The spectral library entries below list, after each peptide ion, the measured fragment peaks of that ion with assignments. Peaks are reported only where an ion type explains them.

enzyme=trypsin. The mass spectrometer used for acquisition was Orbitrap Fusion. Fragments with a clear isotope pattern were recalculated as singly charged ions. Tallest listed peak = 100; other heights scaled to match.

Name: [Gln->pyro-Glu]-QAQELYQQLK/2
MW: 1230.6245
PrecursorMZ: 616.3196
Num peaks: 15
101.071 48 imm Q
102.055 15 imm E
129.102 55 y1-H2O
130.086 19 y1-NH3
136.076 86 imm Y
147.113 29 y1
155.080 12 a2
183.076 16 b2
260.196 12 y2
311.134 100 b3
388.254 11 y3
440.177 54 b4
516.318 18 y4
679.379 98 y5
792.462 21 y6
Est. probability: 0.99

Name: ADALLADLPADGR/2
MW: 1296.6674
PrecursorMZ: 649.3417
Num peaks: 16
157.134 9 AL-CO internal
175.120 13 y1
185.129 10 AL internal
187.072 16 b2
232.141 51 y2
258.108 100 b3
300.157 22 DAL internal
326.172 10 DLP internal
343.199 16 a4
371.194 28 b4
484.279 9 b5
515.258 39 y5
628.341 69 y6
743.366 41 y7
814.407 87 y8
927.490 52 y9
Est. probability: 0.99